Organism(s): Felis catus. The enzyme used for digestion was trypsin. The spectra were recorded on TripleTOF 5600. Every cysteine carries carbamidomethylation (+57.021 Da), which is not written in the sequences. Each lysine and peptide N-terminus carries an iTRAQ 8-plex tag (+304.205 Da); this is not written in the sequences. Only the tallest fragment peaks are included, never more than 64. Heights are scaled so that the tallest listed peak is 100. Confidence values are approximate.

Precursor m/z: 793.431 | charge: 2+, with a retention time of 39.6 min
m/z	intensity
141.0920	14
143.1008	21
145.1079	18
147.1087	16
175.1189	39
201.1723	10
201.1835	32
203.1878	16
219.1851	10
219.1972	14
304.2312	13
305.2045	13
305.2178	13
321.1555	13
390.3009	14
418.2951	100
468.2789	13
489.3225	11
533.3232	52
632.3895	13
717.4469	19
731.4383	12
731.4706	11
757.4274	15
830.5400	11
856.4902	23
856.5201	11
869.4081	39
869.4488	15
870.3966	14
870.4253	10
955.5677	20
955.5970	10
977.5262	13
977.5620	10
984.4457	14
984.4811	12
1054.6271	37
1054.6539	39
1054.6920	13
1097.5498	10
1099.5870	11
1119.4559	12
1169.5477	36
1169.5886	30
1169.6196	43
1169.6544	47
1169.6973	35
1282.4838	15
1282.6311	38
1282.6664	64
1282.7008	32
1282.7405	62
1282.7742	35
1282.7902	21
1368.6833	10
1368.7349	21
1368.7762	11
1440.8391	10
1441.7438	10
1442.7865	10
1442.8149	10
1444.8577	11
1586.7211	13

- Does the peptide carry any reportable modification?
  Nope.

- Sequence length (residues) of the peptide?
  Residue count: 11.

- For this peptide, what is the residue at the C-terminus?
  It is arginine (R).

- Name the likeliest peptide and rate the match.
  LALDMEISAYR (99%)

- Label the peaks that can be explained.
  175.1189: y_1
321.1555: y_2-NH3
390.3009: a_1
418.2951: b_1
717.4469: b_4
869.4081: y_7
977.5262: b_6
984.4457: y_8
1097.5498: y_9

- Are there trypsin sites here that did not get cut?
  No missed cleavages.

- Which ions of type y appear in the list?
  y1, y7, y8 and y9.

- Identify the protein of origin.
  Lamin B2 (LMNB2, A0ABI7YKX7), residues 394 to 404; it is shared, with other genes numbering 1.